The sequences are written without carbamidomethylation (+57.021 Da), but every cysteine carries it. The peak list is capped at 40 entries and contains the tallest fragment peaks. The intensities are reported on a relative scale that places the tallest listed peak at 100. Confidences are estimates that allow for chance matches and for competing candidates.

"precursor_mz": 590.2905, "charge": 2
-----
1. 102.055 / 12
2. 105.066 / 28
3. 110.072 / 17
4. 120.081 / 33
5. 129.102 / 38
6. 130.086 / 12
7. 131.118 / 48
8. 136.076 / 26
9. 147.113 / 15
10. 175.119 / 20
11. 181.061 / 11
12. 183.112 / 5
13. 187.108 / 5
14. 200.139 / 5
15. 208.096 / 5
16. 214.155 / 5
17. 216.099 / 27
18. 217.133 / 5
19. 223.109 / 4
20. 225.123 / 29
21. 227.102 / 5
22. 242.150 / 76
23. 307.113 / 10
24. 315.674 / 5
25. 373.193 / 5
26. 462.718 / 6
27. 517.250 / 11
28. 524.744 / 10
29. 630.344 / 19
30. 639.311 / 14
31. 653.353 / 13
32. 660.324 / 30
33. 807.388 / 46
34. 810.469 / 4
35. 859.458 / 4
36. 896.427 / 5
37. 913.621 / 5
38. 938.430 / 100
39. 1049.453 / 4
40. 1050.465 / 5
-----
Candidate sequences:
  LQMFANNWR (very high)
Elemental formula: C53H78N16O13S
Calculated mass: 1178.5655 Da
Mass error: +0.8 ppm
Intensity explained: 49%
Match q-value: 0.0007
Organism: Mus musculus
Stretches of unproven order: L1-Q2, A5-W8
Annotation: 938.430 y7+ | 242.150 b2+ | 807.388 y6+ | 120.081 imm F | 660.324 y5+ | 225.123 b2-NH3+ | 175.119 y1+ | 373.193 b3+ | 1050.465 y8-NH3+ isotope | 214.155 a2+ | 1049.453 y8-NH3+

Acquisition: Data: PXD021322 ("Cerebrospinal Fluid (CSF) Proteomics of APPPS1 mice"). Species: Mus musculus. Proteolytic enzyme: trypsin. Instrument and fragmentation method: Q Exactive, HCD.